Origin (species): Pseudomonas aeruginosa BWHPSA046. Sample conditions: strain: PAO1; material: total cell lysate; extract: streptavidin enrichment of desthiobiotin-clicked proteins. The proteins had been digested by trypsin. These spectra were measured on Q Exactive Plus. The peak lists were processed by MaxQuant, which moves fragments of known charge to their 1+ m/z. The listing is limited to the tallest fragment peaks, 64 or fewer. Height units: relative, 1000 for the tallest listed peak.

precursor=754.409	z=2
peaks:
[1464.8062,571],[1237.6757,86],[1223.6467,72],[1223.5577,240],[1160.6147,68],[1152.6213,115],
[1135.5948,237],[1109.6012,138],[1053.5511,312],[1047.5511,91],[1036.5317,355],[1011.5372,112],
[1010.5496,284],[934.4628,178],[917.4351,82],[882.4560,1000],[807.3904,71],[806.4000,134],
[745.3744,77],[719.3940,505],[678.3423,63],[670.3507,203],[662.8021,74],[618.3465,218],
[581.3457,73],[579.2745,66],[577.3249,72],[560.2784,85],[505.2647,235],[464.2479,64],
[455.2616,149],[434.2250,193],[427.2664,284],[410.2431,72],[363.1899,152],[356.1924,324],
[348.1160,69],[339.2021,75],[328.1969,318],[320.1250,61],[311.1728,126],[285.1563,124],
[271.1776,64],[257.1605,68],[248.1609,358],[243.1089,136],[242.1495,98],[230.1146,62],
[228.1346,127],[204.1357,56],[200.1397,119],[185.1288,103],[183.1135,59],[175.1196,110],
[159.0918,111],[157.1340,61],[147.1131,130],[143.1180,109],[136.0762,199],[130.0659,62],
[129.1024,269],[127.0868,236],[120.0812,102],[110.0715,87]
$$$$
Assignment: GGIGAVK[Carbamyl]YTLAADTK
Certainty: good, 90%
Calculated monoisotopic mass: 1506.8042 Da; Intensity explained: 58%; Cleavages seen: 12 of 14; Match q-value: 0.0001; Source protein: Thioredoxin peroxidase (tsaA_2, A0A071LCV2); Protein positions: 94-108; Organism: Pseudomonas aeruginosa; Observed mass: 1506.803 Da; Residues the ladder does not order: G1-I3
Fragment assignments:
  147.1131 y1+
  248.1609 y2+
  363.1899 y3+
  434.2250 y4+
  505.2647 y5+
  618.3465 y6+
  719.3940 y7+
  882.4560 y8+
  1053.5511 y9+
  1152.6213 y10+
  228.1346 b3+
  285.1563 b4+
  356.1924 b5+
  455.2616 b6+
  129.1024 y1-H2O+
  1036.5317 y9-NH3+
  1135.5948 y10-NH3+
  200.1397 a3+
  257.1605 a4+
  328.1969 a5+
  427.2664 a6+
  157.1340 int. LA-CO
  185.1288 int. LA
  242.1495 int. IGA
  271.1776 int. VK[Carbamyl]
  136.0762 imm. Y